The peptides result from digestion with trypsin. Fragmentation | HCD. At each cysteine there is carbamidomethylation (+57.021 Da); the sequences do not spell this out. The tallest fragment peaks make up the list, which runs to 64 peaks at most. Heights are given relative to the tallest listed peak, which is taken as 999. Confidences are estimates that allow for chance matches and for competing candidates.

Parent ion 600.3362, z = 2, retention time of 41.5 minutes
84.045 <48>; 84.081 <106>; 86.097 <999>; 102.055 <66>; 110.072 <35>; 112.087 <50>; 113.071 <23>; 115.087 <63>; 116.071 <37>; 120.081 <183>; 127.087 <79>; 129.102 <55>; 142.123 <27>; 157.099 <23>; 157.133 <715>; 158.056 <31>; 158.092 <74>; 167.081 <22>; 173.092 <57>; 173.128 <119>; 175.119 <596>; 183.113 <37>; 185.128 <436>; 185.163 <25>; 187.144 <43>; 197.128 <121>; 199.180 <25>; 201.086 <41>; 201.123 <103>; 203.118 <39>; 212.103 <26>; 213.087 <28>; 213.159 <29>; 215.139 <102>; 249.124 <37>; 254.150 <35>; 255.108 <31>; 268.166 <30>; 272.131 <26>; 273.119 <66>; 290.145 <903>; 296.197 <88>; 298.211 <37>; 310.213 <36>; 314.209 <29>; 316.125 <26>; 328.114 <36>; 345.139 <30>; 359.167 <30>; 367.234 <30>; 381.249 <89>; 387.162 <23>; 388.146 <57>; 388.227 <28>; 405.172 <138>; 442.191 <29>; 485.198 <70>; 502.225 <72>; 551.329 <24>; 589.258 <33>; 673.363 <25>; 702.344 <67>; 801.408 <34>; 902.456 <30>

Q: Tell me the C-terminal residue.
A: Arginine, written R.

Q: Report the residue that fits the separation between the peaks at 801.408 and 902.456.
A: The match is threonine (T): gap 101.048, residue mass 101.048.

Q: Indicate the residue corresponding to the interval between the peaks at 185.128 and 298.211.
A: Observed 113.083, residue mass 113.084, matched to leucine or isoleucine (L/I).

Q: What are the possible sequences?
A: AILTVLSPN[Deamidated]DR (99%)

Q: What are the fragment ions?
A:
- 86.097: L/I immonium
- 112.087: R-NH3 immonium
- 157.133: a2
- 158.092: y1-NH3
- 173.128: int TV-CO
- 175.119: y1
- 183.113: int TV-H2O
- 185.128: b2
- 185.163: int VL-CO
- 187.144: int LT-CO
- 197.128: int LT-H2O
- 201.123: int TV
- 213.087: int PN[Deamidated]
- 213.159: int VL
- 215.139: int LT
- 273.119: y2-NH3
- 290.145: y2
- 296.197: int LTV-H2O
- 298.211: b3
- 314.209: int LTV
- 328.114: int PN[Deamidated]D
- 381.249: b4-H2O
- 387.162: y3-H2O
- 388.146: y3-NH3
- 405.172: y3
- 485.198: y4-NH3
- 502.225: y4
- 589.258: y5
- 702.344: y6
- 801.408: y7
- 902.456: y8